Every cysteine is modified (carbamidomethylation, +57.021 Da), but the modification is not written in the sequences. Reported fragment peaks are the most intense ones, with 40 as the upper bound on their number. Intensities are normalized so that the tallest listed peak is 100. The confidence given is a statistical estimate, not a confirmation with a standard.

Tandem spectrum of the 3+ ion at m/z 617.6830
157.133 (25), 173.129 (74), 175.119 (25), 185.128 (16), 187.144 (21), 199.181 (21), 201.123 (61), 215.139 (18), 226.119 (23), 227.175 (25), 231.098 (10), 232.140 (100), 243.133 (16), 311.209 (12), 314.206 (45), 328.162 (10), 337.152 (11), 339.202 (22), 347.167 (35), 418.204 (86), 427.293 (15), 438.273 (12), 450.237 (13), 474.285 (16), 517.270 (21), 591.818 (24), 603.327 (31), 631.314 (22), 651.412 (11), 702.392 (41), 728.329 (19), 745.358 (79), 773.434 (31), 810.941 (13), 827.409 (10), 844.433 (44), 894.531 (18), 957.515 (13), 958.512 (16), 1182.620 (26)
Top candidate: TVLILEPGALVNNVAN[+0.9840]GR (0.99)
Molecular formula: C81H139N23O26
Monoisotopic mass: 1850.0262 Da
Precursor mass error: +0.5 ppm
Intensity explained: 81%
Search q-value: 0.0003
Precursor neutral mass: 1850.027 Da
Order taken from the database: T1-V2, L5-E6, P7-A9
Peaks accounted for: 175.119 -> y1, 232.140 -> y2, 347.167 -> y3, 418.204 -> y4, 517.270 -> y5, 631.314 -> y6, 745.358 -> y7, 844.433 -> y8, 957.515 -> y9, 1182.620 -> y12, 591.818 -> y12++, 201.123 -> b2, 314.206 -> b3, 427.293 -> b4, 894.531 -> b9, 728.329 -> y7-NH3, 827.409 -> y8-NH3, 651.412 -> b6-H2O, 173.129 -> a2, 157.133 -> int. AL-CO, 185.128 -> int. AL, 199.181 -> int. LI-CO, 215.139 -> int. LE-CO, 226.119 -> int. PGA, 227.175 -> int. LI, 243.133 -> int. LE, 328.162 -> int. VNN, 339.202 -> int. PGAL, 438.273 -> int. PGALV

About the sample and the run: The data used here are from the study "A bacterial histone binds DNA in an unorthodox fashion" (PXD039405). Recorded for this sample: organism: Bdellovibrio bacteriovorus; material: cells; extract: whole cell extract; method: Q Exactive, HCD, 120 min gradient. The sample was digested using trypsin. Fragmented by HCD.